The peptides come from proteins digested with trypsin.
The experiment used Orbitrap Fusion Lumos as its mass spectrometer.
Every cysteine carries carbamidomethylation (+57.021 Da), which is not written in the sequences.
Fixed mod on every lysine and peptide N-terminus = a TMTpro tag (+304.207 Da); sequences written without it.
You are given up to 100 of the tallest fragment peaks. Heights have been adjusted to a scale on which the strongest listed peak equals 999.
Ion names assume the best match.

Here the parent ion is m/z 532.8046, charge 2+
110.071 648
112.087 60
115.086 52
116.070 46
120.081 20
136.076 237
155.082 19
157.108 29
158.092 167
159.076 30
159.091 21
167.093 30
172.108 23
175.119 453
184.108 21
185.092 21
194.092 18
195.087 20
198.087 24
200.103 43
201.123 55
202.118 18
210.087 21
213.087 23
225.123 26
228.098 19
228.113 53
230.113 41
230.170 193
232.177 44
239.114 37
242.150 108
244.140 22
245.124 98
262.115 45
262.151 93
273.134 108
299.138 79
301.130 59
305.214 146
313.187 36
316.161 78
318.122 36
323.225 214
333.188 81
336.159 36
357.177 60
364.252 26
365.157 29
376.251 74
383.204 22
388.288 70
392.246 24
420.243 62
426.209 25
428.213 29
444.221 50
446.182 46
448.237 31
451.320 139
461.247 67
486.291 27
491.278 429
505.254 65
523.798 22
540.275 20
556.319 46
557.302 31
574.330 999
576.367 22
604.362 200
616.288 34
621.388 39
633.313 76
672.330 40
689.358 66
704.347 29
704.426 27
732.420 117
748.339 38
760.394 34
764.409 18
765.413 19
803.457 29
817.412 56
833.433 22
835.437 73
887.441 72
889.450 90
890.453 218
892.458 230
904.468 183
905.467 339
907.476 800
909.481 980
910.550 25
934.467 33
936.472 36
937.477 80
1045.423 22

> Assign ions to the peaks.
y1	175.119
y2	262.151
y3	333.188
y4	461.247
y5	574.330
y6	689.358
b1	376.251
b2	491.278
b3	604.362
b4	732.420
b5	803.457
y1-H2O	157.108
y1-NH3	158.092
y2-H2O	244.140
y2-NH3	245.124
y3-NH3	316.161
y4-NH3	444.221
y5-H2O	556.319
y5-NH3	557.302
y6-NH3	672.330
a3	576.367
a4	704.426
precursor-H2O^2	523.798
int(LQA)	313.187
int(DLQ)	357.177
int(DLQA)	428.213
imm R-NH3	112.087
cleaved tag	305.214

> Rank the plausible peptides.
ADLQASR (99%)

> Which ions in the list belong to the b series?
b1, b2, b3, b4 and b5.

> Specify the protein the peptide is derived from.
Macoilin (Maco1, Q7TQE6), residues 395 to 401.

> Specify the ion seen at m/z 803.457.
The peak at m/z 803.457 is the ion b5, which here means the first 5 residues (ADLQA), charge 1+.

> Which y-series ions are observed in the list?
y1, y2, y3, y4, y5 and y6.